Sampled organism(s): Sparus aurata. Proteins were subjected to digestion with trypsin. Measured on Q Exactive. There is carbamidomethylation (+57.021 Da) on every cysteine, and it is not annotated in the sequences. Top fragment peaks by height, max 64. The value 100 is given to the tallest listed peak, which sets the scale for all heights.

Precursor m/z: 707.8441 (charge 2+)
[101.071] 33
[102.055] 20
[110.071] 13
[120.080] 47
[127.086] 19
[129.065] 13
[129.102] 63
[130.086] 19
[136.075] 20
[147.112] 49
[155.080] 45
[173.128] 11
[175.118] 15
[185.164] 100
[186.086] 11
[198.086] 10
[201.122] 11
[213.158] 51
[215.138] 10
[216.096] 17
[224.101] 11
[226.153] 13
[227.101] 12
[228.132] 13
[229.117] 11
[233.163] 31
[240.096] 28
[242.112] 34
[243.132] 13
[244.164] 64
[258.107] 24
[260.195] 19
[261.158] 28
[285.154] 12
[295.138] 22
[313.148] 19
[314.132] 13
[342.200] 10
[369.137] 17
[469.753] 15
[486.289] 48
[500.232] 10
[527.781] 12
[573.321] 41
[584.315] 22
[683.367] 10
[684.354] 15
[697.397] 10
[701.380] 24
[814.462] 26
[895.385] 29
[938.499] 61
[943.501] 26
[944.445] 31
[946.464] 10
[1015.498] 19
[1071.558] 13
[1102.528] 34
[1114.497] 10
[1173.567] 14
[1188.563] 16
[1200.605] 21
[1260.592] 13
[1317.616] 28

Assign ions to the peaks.
147.112 (y1 +K), 244.164 (y2 +P), 584.315 (y5 +GPW), 697.397 (y6 +L), 1015.498 (y9 +ASC), 1102.528 (y10 +S), 1173.567 (y11 +A), 1260.592 (y12 +S), 1317.616 (y13 +G), 155.080 (b2 +PG), 242.112 (b3 +S), 313.148 (b4 +A), 129.102 (y1-18), 130.086 (y1-17), 226.153 (y2-18), 224.101 (b3-18), 295.138 (b4-18), 127.086 (a2), 285.154 (a4), 198.086 (GSA-18 internal), 216.096 (GSA internal)

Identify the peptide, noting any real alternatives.
#1 PGSASASCLGPWPK - confident, 99%

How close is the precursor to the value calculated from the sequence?
The calculated m/z equals 707.8428; accordingly, the error equals +1.8 ppm.

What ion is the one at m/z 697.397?
The peak at m/z 697.397 comes from y6, that is, the last 6 residues (LGPWPK), charge 1+.

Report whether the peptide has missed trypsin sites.
No site was missed.

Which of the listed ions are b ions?
b2, b3 and b4.